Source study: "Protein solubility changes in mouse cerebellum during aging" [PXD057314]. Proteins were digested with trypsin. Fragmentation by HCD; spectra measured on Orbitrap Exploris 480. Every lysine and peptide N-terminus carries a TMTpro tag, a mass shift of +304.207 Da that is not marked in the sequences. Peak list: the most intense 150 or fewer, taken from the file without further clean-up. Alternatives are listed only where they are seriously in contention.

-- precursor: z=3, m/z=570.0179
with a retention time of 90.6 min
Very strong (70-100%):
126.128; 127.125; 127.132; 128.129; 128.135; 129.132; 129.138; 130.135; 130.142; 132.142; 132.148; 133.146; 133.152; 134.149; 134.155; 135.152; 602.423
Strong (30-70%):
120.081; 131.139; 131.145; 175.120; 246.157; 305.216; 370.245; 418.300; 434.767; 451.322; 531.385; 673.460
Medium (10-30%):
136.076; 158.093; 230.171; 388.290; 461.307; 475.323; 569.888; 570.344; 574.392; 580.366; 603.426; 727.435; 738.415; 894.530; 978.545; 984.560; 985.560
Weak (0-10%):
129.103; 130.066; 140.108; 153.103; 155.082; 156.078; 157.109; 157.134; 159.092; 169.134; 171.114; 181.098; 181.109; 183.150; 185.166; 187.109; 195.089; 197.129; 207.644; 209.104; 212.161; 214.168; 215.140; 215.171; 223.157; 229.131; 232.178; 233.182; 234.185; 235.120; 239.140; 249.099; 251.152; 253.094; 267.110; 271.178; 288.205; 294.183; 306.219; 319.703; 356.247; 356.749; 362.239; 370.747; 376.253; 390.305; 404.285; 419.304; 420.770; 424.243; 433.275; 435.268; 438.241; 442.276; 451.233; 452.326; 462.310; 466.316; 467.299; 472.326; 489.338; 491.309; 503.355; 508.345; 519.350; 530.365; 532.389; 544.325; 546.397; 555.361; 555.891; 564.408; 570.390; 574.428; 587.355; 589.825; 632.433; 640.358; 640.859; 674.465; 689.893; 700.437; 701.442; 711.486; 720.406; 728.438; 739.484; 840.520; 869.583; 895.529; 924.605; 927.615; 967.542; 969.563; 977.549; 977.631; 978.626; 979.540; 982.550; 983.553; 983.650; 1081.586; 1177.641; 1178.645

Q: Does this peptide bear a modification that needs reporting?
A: No, there is none to report.

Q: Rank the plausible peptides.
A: LLAHEIFEK
Confidence: near certain, 99%

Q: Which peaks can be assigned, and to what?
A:
m/z 120.081: imm F
m/z 126.128: reporter
m/z 127.125: reporter
m/z 127.132: reporter
m/z 128.129: reporter
m/z 128.135: reporter
m/z 129.132: reporter
m/z 129.138: reporter
m/z 130.135: reporter
m/z 130.142: reporter
m/z 131.139: reporter
m/z 131.145: reporter
m/z 132.142: reporter
m/z 132.148: reporter
m/z 133.146: reporter
m/z 133.152: reporter
m/z 134.149: reporter
m/z 134.155: reporter
m/z 135.152: reporter
m/z 305.216: intact tag
m/z 306.219: intact tag+i
m/z 370.245: b4^2
m/z 370.747: b4^2+i
m/z 390.305: a1
m/z 418.300: b1
m/z 419.304: b1+i
m/z 434.767: b5^2
m/z 435.268: b5^2+i
m/z 451.233: internal-LAHE
m/z 451.322: y1
m/z 452.326: y1+i
m/z 491.309: b6^2
m/z 531.385: b2
m/z 532.389: b2+i
m/z 574.428: a3
m/z 580.366: y2
m/z 602.423: b3
m/z 603.426: b3+i
m/z 711.486: a4
m/z 727.435: y3
m/z 728.438: y3+i
m/z 739.484: b4
m/z 840.520: y4
m/z 969.563: y5

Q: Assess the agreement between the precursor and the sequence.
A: Calculated m/z: 570.0145; error: +6.0 ppm.

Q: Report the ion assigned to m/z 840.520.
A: m/z 840.520 corresponds to y4, i.e. the last 4 residues (IFEK), charge 1+.

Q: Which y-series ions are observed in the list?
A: y1, y2, y3, y4 and y5.